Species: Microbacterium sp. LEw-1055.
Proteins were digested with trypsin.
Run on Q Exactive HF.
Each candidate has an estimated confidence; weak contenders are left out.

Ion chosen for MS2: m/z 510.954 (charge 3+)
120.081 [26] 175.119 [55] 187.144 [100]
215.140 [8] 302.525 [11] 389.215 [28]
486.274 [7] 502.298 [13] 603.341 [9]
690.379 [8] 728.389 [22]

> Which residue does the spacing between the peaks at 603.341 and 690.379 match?
The gap equals 87.038 and corresponds to serine (S), which has a residue mass of 87.032.

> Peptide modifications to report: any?
No modification to report.

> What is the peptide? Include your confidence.
TIIRDELSTIVDR [0.99]

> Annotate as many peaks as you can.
{"175.12": "y_1", "389.22": "y_3", "502.30": "y_4", "603.34": "y_5", "690.38": "y_6", "215.14": "b_2", "728.39": "b_6", "187.14": "a_2"}

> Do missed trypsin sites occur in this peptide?
1, on the C-terminal side of R4.

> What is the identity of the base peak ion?
m/z 187.144 is identified as a_2, representing the first 2 residues (TI), charge 1+, minus CO.

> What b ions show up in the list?
b2 and b6.

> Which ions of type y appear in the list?
y1, y3, y4, y5 and y6.